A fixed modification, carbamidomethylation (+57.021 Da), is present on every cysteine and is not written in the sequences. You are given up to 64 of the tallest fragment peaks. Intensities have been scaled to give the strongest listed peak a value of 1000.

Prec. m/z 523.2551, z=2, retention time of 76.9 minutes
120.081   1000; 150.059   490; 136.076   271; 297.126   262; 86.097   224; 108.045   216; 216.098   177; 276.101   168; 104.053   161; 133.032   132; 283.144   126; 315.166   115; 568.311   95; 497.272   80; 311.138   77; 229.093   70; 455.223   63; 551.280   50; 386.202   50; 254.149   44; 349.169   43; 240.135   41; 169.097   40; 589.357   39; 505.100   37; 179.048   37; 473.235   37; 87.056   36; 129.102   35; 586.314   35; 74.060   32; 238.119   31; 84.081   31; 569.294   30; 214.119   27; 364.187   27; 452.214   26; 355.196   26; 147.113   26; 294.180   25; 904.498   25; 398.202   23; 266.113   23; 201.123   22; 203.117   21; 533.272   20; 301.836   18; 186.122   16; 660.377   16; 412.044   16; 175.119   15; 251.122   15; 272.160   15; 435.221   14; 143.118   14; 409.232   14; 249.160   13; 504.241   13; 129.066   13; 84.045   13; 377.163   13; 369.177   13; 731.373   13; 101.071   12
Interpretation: TNVASIYFM, 99%
Formula: C48H72N10O14S
Calculated mass: 1044.4950 Da
Matched intensity: 71%
Bonds covered: 7 of 8
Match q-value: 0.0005
Source protein: Uncharacterized protein (SMACR_06851, A0A8S8ZPC3)
Protein positions: 212-220
Organism: Sordaria macrospora
Observed mass: 1044.496 Da
Termini: one end was not made by the enzyme
Stretches of unproven order: T1-N2
Annotation: a1+ 74.060, imm(L/I) 86.097, imm(N) 87.056, imm(M) 104.053, imm(F) 120.081, imm(Y) 136.076, y1+ 150.059, int(NV-CO) 186.122, int(SI) 201.123, int(NV) 214.119, b2+ 216.098, int(ASI-H2O) 254.149, int(ASI) 272.160, int(YF-CO) 283.144, y2+ 297.126, int(YF) 311.138, b3+ 315.166, int(SIY) 364.187, b4-NH3+ 369.177, b4+ 386.202, int(ASIY) 435.221, b5-H2O+ 455.223, b5+ 473.235, b6-H2O+ 568.311, b6-NH3+ 569.294, b6+ 586.314, b7-H2O+ 731.373

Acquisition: Taxonomy: Sordaria macrospora. Sample conditions: strain: R19027 (wild type); genotype: wild type; genome: PRJNA391581; material: mycelium; time: 7 days; medium: BMM liquid medium; method: trypsin digestion, pH 8. The protein sample was treated with trypsin for digestion.